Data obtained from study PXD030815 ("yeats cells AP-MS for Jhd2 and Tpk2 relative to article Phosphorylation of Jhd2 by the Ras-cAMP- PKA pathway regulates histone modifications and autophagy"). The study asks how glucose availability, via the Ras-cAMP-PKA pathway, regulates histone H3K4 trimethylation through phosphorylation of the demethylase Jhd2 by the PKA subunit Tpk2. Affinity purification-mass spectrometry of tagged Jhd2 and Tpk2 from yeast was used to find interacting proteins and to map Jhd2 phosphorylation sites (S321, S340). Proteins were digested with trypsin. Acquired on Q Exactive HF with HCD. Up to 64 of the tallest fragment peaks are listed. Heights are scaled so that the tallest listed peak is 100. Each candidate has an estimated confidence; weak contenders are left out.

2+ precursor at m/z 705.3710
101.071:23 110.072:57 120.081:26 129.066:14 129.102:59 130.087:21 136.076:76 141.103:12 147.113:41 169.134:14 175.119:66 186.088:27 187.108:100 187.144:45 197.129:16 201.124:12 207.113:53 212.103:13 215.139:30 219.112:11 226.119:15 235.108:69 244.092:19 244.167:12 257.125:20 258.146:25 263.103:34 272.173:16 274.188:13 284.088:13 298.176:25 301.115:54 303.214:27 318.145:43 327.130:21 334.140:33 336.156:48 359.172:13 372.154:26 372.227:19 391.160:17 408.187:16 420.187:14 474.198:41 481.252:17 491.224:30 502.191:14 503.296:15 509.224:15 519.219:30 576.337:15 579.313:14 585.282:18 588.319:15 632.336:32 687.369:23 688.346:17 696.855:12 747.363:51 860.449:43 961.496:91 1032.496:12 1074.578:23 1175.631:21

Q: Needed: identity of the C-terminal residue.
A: Residue: arginine (R).

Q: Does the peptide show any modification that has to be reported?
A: No, none.

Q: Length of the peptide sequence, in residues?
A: Residues: 12.

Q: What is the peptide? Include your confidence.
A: {"YATLTIDEAEKR": "fairly high, 90%"}

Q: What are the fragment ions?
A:
- 136.08: Imm-Y
- 175.12: y1
- 207.11: a2
- 235.11: b2
- 303.21: y2
- 318.15: b3-H2O
- 336.16: b3
- 481.25: y8++
- 503.30: y4
- 579.31: y10-H2O++
- 588.32: y10++
- 632.34: y5
- 696.86: parent-NH3++
- 747.36: y6
- 860.45: y7
- 961.50: y8
- 1074.58: y9
- 1175.63: y10

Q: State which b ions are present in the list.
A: b2 and b3.